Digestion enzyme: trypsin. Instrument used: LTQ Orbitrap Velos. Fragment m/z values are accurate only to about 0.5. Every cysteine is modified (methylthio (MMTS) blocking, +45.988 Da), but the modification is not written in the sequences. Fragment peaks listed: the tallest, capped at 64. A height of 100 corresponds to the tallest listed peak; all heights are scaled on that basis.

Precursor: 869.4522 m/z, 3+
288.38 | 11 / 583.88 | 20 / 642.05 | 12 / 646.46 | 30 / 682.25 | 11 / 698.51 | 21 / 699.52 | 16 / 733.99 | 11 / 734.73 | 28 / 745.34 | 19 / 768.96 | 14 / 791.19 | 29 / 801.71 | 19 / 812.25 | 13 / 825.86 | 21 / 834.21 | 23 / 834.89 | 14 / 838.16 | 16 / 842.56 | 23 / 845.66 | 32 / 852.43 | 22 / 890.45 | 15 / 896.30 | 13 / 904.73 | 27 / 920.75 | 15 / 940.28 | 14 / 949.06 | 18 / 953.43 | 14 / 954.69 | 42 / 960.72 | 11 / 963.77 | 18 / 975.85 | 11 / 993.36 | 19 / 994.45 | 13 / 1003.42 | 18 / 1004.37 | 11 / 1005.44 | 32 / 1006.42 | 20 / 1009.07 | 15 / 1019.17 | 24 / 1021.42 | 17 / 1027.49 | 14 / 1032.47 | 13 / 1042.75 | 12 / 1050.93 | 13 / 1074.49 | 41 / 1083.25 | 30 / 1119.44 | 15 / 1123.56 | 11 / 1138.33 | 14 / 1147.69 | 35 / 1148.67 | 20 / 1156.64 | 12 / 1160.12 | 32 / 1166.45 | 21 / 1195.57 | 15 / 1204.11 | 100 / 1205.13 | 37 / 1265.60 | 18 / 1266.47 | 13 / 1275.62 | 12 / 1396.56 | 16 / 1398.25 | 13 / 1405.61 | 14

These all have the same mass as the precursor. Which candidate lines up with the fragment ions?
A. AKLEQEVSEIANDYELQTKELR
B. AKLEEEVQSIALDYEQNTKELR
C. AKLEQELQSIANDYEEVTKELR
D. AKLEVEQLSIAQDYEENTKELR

Choice C, AKLEQELQSIANDYEEVTKELR.

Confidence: 99%
Annotated peaks: y9 2+ at 583.88, y5 at 646.46, b6-NH3 at 682.25, y11 2+ at 698.51, y12 2+ at 733.99, y6 at 745.34, b7 at 812.25, y14 2+ at 834.21, y21 3+ at 845.66, b8 at 940.28, y16 2+ at 954.69, y8 at 1003.42, y8 isotope at 1004.37, y17 2+ at 1019.17, b9 at 1027.49, y18 2+ at 1083.25, b10-NH3 at 1123.56, y19 2+ at 1147.69, b20 2+ at 1160.12, y9 at 1166.45, y20 2+ at 1204.11